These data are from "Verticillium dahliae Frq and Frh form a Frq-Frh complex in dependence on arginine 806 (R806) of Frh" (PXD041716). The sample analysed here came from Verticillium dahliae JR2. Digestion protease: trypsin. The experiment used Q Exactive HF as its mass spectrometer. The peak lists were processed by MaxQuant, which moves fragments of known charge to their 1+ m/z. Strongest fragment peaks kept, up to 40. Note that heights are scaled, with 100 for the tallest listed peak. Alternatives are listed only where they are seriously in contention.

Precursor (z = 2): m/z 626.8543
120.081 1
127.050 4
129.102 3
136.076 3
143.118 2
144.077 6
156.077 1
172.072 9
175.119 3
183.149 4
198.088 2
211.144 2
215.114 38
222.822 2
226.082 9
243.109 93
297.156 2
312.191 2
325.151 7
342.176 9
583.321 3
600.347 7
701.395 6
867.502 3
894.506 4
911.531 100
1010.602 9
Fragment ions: y1 at 175.119, y5 at 600.347, y6 at 701.395, y8 at 911.531, y9 at 1010.602, b1 at 172.072, b2 at 243.109, b3 at 342.176, y5-17 at 583.321, y8-17 at 894.506, b2-17 at 226.082, b3-17 at 325.151, a1 at 144.077, a2 at 215.114, int(PI-28) at 183.149, int(PI) at 211.144, int(PIT) at 312.191
ID: [+57.0215]-NAVPITPTLNR [80%]
Neutral mass: 1251.694 Da